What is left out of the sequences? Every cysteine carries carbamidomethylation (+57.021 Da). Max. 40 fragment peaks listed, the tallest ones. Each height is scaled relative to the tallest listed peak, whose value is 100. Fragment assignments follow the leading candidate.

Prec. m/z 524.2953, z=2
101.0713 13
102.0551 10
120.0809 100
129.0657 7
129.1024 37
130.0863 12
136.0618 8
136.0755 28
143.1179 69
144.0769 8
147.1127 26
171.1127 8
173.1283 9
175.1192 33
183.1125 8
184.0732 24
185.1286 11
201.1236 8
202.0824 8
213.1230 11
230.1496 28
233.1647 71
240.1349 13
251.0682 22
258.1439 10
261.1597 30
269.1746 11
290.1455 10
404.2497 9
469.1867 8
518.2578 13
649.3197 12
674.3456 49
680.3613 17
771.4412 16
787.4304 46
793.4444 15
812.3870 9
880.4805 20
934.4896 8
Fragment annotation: 120.0809 [imm(F)]; 233.1647 [a2]; 143.1179 [int(LG-CO)]; 674.3456 [y6]; 787.4304 [y7]; 175.1192 [y1]; 261.1597 [b2]; 518.2578 [y4]; 102.0551 [imm(E)]; 290.1455 [y2]; 171.1127 [int(LG)]
Suggested sequence: LFLGVVEDR
Match confidence: 99%
Competing matches: none
Mods: none
Monoisotopic mass: 1046.5760 Da
Error: +0.0 ppm
Explained intensity: 51%
Backbone bonds with an ion: 5 of 8
Protein: NADH:ubiquinone oxidoreductase intermediate-associated protein 30 domain-containing protein (D9Q98_006095, A0A9D4Z0J5)
Residues: 550-558

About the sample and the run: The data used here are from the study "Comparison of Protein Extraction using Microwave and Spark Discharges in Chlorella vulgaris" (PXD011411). The sample under study is from Chlorella vulgaris. The study compares protein extraction from the green alga Chlorella vulgaris by classical microwave treatment and by a self-developed spark discharge (plasma), and looks at protein modifications to judge which method is gentler. Proteins were recovered from the supernatant and the pellet, processed either directly after treatment or after 2 h incubation on ice. Sample details: material: whole cells; treatment: spark discharge; extract: pellet; time: directly processed. The digest was prepared with trypsin. Measured on Q Exactive (HCD).